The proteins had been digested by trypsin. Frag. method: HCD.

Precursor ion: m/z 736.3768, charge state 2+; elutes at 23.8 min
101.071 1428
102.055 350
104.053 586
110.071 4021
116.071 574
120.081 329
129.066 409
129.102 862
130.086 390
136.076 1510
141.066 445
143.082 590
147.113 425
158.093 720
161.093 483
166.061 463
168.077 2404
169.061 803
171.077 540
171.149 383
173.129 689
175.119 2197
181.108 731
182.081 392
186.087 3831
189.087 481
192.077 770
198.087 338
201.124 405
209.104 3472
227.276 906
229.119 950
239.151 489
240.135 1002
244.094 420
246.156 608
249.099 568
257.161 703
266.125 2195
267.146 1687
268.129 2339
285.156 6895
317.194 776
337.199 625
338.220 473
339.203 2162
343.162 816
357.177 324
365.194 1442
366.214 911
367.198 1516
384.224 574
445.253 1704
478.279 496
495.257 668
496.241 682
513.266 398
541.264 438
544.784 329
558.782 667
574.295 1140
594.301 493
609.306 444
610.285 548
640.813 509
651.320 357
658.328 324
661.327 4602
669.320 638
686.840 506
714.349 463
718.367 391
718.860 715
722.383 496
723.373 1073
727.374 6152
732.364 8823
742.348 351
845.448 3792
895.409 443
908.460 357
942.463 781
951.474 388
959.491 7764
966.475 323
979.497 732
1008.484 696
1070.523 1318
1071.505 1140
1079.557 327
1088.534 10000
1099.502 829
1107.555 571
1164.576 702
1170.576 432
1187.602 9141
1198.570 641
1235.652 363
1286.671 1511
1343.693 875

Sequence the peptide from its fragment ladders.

Charge 2+ and m/z 736.3768 put the neutral mass of the precursor at 1470.739 Da.

For the y series, read from the C-terminus and start from water plus a proton (19.018):
y1 175.119: +156.101 = R
y2 246.156: +71.037 = A
y3 317.194: +71.038 = A
y4 445.253: +128.059 = Q
y5 574.295: +129.042 = E
y6 661.327: +87.032 = S
y7 732.364: +71.037 = A
y8 845.448: +113.084 = L/I
y9 959.491: +114.043 = N
y10 1088.534: +129.043 = E
y11 1187.602: +99.068 = V
y12 1286.671: +99.069 = V
y13 1343.693: +57.022 = G
From the final y ion to the whole peptide (MH+): 128.05 = Q

b ladder from the N-terminus, baseline proton = 1.007:
b2 186.087: +185.080 = a gap consistent with A + N, or G + Q
b3 285.156: +99.069 = V
b4 384.224: +99.068 = V
b5 513.266: +129.042 = E

Result: QGVVENLASEQAAR, 1470.743 Da (calculated). The ladders do not distinguish L from I.

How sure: secure, 99%
Labelled peaks: y10 (1088.534); y11 (1187.602); y7 (732.364); y9 (959.491); b3 (285.156); precursor-H2O++ (727.374); y6 (661.327); b2 (186.087); y8 (845.448); b2-H2O (168.077); b3-NH3 (268.129); y1 (175.119); y4 (445.253); b3-H2O (267.146); b4-NH3 (367.198); y12 (1286.671); a1 (101.071); y10-H2O (1070.523); y10-NH3 (1071.505); y5 (574.295); b7-NH3 (723.373); VE internal (229.119); b4-H2O (366.214); y13 (1343.693); VEN internal (343.162); b2-NH3 (169.061); y9-NH3 (942.463); y3 (317.194); a2 (158.093); a3 (257.161); b5-NH3 (496.241); b5-H2O (495.257); y2 (246.156); AA internal (143.082); b4 (384.224); b6-NH3 (610.285); b7-H2O (722.383); y11++ (594.301); y7-H2O (714.349); b6-H2O (609.306); y11-NH3 (1170.576); EN internal (244.094); VE-CO internal (201.124); b5 (513.266); immonium E (102.055); ENL internal (357.177)